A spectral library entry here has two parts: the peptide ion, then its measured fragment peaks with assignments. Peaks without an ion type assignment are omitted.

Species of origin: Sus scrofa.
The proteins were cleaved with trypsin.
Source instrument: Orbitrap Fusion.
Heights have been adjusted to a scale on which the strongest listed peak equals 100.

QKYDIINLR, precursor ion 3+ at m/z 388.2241
```text
(136.076,5.03) "immonium Y"
(158.092,4.05) "y1-NH3"
(175.119,27.22) "y1"
(200.139,10.24) "int. IN-CO"
(228.134,6.51) "int. IN"
(239.150,6.35) "b2-H2O"
(240.134,14.60) "b2-NH3"
(257.161,1.68) "b2"
(258.169,1.69) "y4++"
(259.124,4.32) "b4-H2O++"
(259.619,2.74) "b4-NH3++"
(268.130,3.47) "b4++"
(271.177,6.28) "y2-NH3"
(279.098,4.28) "int. YD"
(288.203,14.61) "y2"
(385.219,14.55) "y3-NH3"
(392.182,2.90) "int. YDI"
(402.246,100.00) "y3"
(403.196,6.87) "b3-NH3"
(420.225,1.82) "b3"
(498.304,3.46) "y4-NH3"
(515.330,51.71) "y4"
(517.241,13.89) "b4-H2O"
(518.227,30.05) "b4-NH3"
(535.251,10.80) "b4"
(620.340,1.96) "a5"
(628.414,8.01) "y5"
(630.325,15.21) "b5-H2O"
(631.314,18.87) "b5-NH3"
(648.335,5.85) "b5"
(743.439,7.34) "y6"
(906.503,4.03) "y7"
```
ID confidence: 99%

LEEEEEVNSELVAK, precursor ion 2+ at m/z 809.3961
```text
(147.113,8.95) "y1"
(200.139,3.56) "y2-H2O"
(215.139,60.94) "a2"
(218.150,36.91) "y2"
(231.097,7.00) "int. EE-CO"
(241.082,24.17) "int. EE-H2O"
(243.134,79.35) "b2"
(259.093,34.77) "int. EE"
(317.219,22.40) "y3"
(354.166,5.44) "b3-H2O"
(370.125,19.79) "int. EEE-H2O"
(372.177,29.76) "b3"
(388.136,19.71) "int. EEE"
(430.303,16.35) "y4"
(444.210,6.29) "int. NSEL"
(473.227,4.73) "a4"
(483.209,8.12) "b4-H2O"
(501.220,18.43) "b4"
(517.178,10.03) "int. EEEE"
(559.346,8.22) "y5"
(602.267,4.26) "a5"
(612.253,5.12) "b5-H2O"
(630.263,11.42) "b5"
(646.378,29.57) "y6"
(688.328,3.45) "y12++"
(741.298,3.87) "b6-H2O"
(743.393,9.31) "y7-NH3"
(759.306,14.36) "b6"
(760.421,100.00) "y7"
(800.389,3.92) "parent-H2O++"
(800.891,4.52) "parent-NH3++"
(858.375,8.17) "b7"
(859.488,80.76) "y8"
(970.521,6.26) "y9-H2O"
(971.500,5.38) "y9-NH3"
(988.531,77.78) "y9"
(1059.451,3.42) "b9"
(1099.562,8.16) "y10-H2O"
(1117.572,73.44) "y10"
(1228.607,8.18) "y11-H2O"
(1229.587,5.46) "y11-NH3"
(1246.614,53.42) "y11"
(1301.575,3.75) "b11"
(1357.647,11.92) "y12-H2O"
(1375.656,60.89) "y12"
(1486.687,3.71) "y13-H2O"
(1504.697,5.38) "y13"
```
ID confidence: 99%

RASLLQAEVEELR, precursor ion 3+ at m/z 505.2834
```text
(173.091,5.39) "int. AE-CO"
(175.118,24.54) "y1"
(201.086,10.51) "int. AE"
(201.122,6.73) "int. SL"
(229.118,5.37) "int. EV"
(242.150,5.24) "int. LQ"
(271.176,12.43) "b5++"
(288.202,31.08) "y2"
(323.182,4.73) "y5++"
(335.205,13.60) "b6++"
(370.723,7.76) "b7++"
(400.267,11.44) "a4"
(417.245,21.06) "y3"
(428.261,93.02) "b4"
(478.246,7.61) "y8-H2O++"
(513.352,18.69) "a5"
(528.275,5.47) "y4-H2O"
(541.346,100.00) "b5"
(546.289,65.23) "y4"
(645.356,97.17) "y5"
(669.405,54.00) "b6"
(712.449,9.59) "a7"
(722.430,30.22) "b7-H2O"
(740.442,25.20) "b7"
(756.388,12.47) "y6-H2O"
(774.400,49.22) "y6"
(845.437,81.49) "y7"
(852.458,6.95) "b8-NH3"
(869.484,33.13) "b8"
(956.473,12.18) "y8-NH3"
(973.493,11.35) "y8"
```
ID confidence: 99%